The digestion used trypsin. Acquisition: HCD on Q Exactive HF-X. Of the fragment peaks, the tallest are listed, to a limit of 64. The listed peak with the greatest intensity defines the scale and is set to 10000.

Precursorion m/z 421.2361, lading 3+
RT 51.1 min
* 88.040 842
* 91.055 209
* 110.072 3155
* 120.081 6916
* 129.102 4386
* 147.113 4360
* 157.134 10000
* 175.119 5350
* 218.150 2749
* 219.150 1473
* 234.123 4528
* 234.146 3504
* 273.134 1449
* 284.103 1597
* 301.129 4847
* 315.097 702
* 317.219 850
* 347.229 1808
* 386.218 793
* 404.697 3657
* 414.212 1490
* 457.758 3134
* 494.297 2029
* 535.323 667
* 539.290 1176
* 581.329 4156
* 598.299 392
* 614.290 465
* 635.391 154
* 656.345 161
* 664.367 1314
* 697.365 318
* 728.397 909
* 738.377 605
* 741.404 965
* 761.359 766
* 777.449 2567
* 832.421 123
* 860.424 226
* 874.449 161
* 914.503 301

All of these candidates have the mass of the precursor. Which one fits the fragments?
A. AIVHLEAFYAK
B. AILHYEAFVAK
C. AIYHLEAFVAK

AIYHLEAFVAK, candidate C. Looking at matched b and y ions, we get 3 for A, 7 for B and 9 for C.

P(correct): 0.99
Annotated peaks: imm(H) 110.072, imm(F) 120.081, y1-H2O 129.102, y1 147.113, a2 157.134, y2 218.150, b4-H2O²⁺ 234.123, int. YH-CO 273.134, int. YH 301.129, y3 317.219, int. IYH 414.212, y8²⁺ 457.758, y5 535.323, y9²⁺ 539.290, y6 664.367, y7 777.449, y8 914.503
Further peaks fit a co-eluting peptide: NFSFLSK (2+), giving y2 234.146, y3 347.229, y4 494.297, y5 581.329, y6 728.397